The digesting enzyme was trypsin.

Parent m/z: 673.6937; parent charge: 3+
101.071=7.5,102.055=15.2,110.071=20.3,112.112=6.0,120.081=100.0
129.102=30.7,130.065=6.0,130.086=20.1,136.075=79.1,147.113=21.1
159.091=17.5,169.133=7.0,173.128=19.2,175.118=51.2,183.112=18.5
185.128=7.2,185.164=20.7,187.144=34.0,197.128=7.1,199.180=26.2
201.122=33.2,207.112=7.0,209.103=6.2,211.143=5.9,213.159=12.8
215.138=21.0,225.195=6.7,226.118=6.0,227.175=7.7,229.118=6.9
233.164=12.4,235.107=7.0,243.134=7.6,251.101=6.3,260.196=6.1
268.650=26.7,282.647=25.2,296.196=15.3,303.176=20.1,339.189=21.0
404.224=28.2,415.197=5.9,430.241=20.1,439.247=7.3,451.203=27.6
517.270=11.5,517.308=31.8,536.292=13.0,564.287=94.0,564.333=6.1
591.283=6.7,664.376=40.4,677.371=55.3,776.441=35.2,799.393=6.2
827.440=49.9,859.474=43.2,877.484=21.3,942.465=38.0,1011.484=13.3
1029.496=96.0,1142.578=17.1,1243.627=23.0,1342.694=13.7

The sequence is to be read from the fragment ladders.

The 3+ precursor ion, m/z 673.6937, has neutral mass 2018.059 Da.

In the y series, reading runs from the C-terminus and begins at water plus a proton (19.018):
y1 175.118: +156.100 = R
y2 303.176: +128.058 = Q
y3 404.224: +101.048 = T
y4 517.308: +113.084 = L/I
y5 664.376: +147.068 = F
y6 827.440: +163.064 = Y
y7 942.465: +115.025 = D
y8 1029.496: +87.031 = S
y9 1142.578: +113.082 = L/I
y10 1243.627: +101.049 = T
y11 1342.694: +99.067 = V
MH+ - last y ion: 676.37 = an open gap

From the N-terminus, the b series, with one proton (1.007) as its origin:
b2 209.103: +208.096 = a gap (could be A + H, in either order)
b4 451.203: +242.100 = a gap (could be N + Q, in either order)
b5 564.287: +113.084 = L/I
b6 677.371: +113.084 = L/I
b7 776.441: +99.070 = V
b8 877.484: +101.043 = T

Result: [208.096][242.100]LLVTLSDYFLTQR, incomplete where a mass is shown. Any L could be I.

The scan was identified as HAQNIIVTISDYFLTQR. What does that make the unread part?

HA weighs 208.096, for the gap of 208.096.
QN weighs 242.102, for the gap of 242.100.
Calculated mass 2018.059 Da; observed 2018.059 Da.

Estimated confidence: 99%
Assigned peaks:
- 101.071: immonium Q
- 110.071: immonium H
- 120.081: immonium F
- 136.075: immonium Y
- 173.128: int(VT-CO)
- 175.118: y1
- 183.112: int(VT-H2O)
- 185.164: int(IV-CO)
- 187.144: int(TI-CO)
- 197.128: int(TI-H2O)
- 199.180: int(II-CO)
- 201.122: int(VT)
- 209.103: b2
- 213.159: int(IV)
- 215.138: int(TI)
- 227.175: int(II)
- 282.647: b5^2
- 303.176: y2
- 339.189: b6^2
- 404.224: y3
- 430.241: b8-H2O^2
- 439.247: b8^2
- 451.203: b4
- 517.308: y4
- 536.292: a5
- 564.287: b5
- 664.376: y5
- 677.371: b6
- 776.441: b7
- 827.440: y6
- 859.474: b8-H2O
- 877.484: b8
- 942.465: y7
- 1011.484: y8-H2O
- 1029.496: y8
- 1142.578: y9
- 1243.627: y10
- 1342.694: y11